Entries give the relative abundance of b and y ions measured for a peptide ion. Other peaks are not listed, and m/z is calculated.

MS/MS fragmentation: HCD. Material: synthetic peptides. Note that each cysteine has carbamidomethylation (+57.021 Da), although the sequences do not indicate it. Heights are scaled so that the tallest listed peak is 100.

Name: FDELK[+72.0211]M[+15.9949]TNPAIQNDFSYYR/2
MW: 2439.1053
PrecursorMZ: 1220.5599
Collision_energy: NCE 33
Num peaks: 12
175.1190 74 y1
263.1026 16 b2
338.1823 17 y2
392.1452 34 b3
588.2776 100 y4
687.3279 13 y11 2+
735.3461 27 y5
964.4159 18 y7
1092.4745 21 y8
1205.5586 17 y9
1373.6484 36 y11
1590.7468 19 b13

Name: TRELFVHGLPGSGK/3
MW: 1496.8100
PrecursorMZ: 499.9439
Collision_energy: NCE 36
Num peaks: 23
147.1128 21 y1
204.1343 16 y2
223.1239 2 y5 2+
291.1663 12 y3
308.1767 8 y7 2+
348.1878 10 y4
376.7061 26 y8 2+
387.1987 6 b3
442.2429 32 b7 2+
445.2405 100 y5
470.7536 72 b8 2+
499.7745 14 y10 2+
500.2827 48 b4
527.2957 15 b9 2+
558.3246 8 y6
604.3328 3 b11 2+
615.3461 29 y7
647.3511 58 b5
746.4196 92 b6
752.4050 13 y8
883.4785 2 b7
940.4999 7 b8
1053.5840 8 b9

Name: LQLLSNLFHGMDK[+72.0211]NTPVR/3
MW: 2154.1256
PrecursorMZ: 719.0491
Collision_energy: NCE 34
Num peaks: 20
175.1190 35 y1
242.1499 91 b2
355.2340 17 b3
371.2401 15 y3
472.2878 5 y4
545.2715 5 y9 2+
586.3307 6 y5
613.8010 35 y10 2+
687.3351 13 y11 2+
743.8772 5 y12 2+
786.4468 27 y6
800.8987 11 y13 2+
844.4147 40 y14 2+
900.9567 23 y15 2+
901.4738 49 y7
957.4987 54 y16 2+
1032.5143 11 y8
1089.5358 100 y9
1226.5946 71 y10
1373.6631 36 y11

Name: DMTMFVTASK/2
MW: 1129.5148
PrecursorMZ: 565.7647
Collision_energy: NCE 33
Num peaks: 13
147.1128 16 y1
234.1448 29 y2
247.0747 50 b2
305.1819 28 y3
326.6869 2 y6 2+
348.1224 31 b3
392.2071 1 y7 2+
406.2296 64 y4
479.1629 1 b4
505.2980 43 y5
652.3665 100 y6
783.4069 57 y7
884.4546 79 y8

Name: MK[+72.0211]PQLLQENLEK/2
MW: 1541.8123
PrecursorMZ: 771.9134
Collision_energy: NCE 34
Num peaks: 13
147.1128 11 y1
276.1554 5 y2
332.1638 37 b2
389.2395 2 y3
503.2824 9 y4
606.3351 22 y10 2+
632.3250 12 y5
706.3932 2 y11 2+
760.3835 15 y6
873.4677 24 y7
986.5517 30 y8
1114.6102 8 y9
1211.6631 100 y10

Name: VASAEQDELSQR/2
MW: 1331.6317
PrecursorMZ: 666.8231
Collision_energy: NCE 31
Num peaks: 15
171.1128 66 b2
175.1190 53 y1
258.1448 33 b3
303.1775 13 y2
390.2096 68 y3
503.2936 33 y4
617.2889 9 y11 2+
632.3362 42 y5
747.3632 87 y6
875.4218 100 y7
943.4367 10 b9
1004.4644 86 y8
1075.5015 33 y9
1162.5334 84 y10
1233.5706 18 y11

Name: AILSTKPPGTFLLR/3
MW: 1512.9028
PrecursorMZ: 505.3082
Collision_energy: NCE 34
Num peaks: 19
175.1190 6 y1
185.1284 27 b2
288.2030 2 y2
298.2125 5 b3
401.2871 3 y3
402.2423 6 y7 2+
450.7687 43 y8 2+
514.8162 5 y9 2+
548.3555 2 y4
565.3400 1 y10 2+
608.8561 3 y11 2+
649.4032 1 y5
665.3981 4 y12 2+
706.4246 5 y6
803.4774 27 y7
900.5302 100 y8
1028.6251 3 y9
1129.6729 2 y10
1216.7048 1 y11

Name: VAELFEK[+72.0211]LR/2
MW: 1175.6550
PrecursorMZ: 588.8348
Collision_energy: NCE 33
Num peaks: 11
171.1128 100 b2
175.1190 30 y1
288.2030 5 y2
300.1554 16 b3
382.7187 8 y5 2+
413.2395 5 b4
617.3617 16 y4
764.4301 33 y5
877.5142 17 y6
1006.5568 20 y7
1077.5939 9 y8

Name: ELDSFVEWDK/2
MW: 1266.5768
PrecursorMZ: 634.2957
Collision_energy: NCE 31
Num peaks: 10
147.1128 18 y1
243.1339 42 b2
262.1397 33 y2
445.1929 4 b4
448.2191 58 y3
577.2617 55 y4
676.3301 100 y5
823.3985 38 y6
910.4305 36 y7
1025.4574 56 y8